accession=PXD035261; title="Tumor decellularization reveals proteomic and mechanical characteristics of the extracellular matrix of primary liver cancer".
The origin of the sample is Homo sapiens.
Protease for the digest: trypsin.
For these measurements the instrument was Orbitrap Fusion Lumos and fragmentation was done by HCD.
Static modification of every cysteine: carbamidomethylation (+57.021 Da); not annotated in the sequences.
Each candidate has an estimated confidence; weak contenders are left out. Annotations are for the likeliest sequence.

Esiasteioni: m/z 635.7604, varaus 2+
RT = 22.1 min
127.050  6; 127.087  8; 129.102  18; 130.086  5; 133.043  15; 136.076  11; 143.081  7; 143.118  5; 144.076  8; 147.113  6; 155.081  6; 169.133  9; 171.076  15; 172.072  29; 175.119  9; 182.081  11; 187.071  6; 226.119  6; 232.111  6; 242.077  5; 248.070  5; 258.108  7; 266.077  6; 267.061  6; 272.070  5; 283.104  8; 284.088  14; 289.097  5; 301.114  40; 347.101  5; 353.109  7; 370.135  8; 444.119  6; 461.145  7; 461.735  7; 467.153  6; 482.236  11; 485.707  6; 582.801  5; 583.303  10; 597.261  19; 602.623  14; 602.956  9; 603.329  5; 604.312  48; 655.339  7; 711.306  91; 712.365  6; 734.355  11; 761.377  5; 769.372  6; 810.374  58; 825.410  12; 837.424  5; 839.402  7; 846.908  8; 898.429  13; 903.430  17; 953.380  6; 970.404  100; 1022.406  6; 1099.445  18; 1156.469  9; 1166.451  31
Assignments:
182.081 y(1)
482.236 y(4)
597.261 y(5)
711.306 y(6)
810.374 y(7)
970.404 y(8)
485.707 y(8) 2+
1099.445 y(9)
1156.469 y(10)
172.072 b(2)
301.114 b(3)
461.145 b(4)
953.380 y(8)-NH3
283.104 b(3)-H2O
284.088 b(3)-NH3
444.119 b(4)-NH3
144.076 a(2)
187.071 int(GE)
347.101 int(GEC)
133.043 imm(C(cam))
136.076 imm(Y)
Assignment: NGECVNDRGSY
Probability correct: 99%
Mods: only the fixed ones
Monoisotopic mass: 1269.5044 Da
Precursor error: +1.4 ppm
Backbone bonds with an ion: 8 of 10
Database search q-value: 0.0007
From protein: Fibrillin-1 (FBN1, P35555)
Protein positions: 2415-2425
Observed mass: 1269.506 Da
Specificity: one end was not made by the enzyme